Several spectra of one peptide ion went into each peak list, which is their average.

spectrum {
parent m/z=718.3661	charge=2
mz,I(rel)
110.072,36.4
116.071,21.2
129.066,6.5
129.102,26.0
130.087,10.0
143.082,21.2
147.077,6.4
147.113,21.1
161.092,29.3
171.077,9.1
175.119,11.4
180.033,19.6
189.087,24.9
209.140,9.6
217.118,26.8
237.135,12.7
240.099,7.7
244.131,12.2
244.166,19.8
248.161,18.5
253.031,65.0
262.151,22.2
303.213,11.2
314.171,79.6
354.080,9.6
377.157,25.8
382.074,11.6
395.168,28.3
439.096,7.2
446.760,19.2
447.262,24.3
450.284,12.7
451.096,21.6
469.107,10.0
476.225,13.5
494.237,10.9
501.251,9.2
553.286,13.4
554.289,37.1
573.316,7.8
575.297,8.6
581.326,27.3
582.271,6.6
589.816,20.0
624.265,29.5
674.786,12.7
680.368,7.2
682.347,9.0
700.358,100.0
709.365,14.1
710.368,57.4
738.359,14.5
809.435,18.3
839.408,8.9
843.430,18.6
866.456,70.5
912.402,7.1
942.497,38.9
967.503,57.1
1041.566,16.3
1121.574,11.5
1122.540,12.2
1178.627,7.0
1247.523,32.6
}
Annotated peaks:
ion	m/z
y1 +K	147.113
y2 +T	248.161
y6	680.368
y7 +Y	843.430
y8 +V	942.497
y9 +V	1041.566
y10 +H	1178.627
y10++	589.816
b3 +EQH	395.168
b4 +V	494.237
y1-H2O	129.102
y1-NH3	130.087
b2-H2O	240.099
b3-H2O	377.157
b4-H2O	476.225
b5-H2O	575.297
b6-H2O	738.359
precursor-H2O++	709.365
immonium H	110.072
Assignment: EQHVVYMTSLTK (very strong)
Modified residues: none
Explained intensity: 25%
Backbone bonds with an ion: 7 of 11
Order taken from the database: E1-Q2, M7-L10

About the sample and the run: Source species: Escherichia coli. Fragment ions were generated by HCD.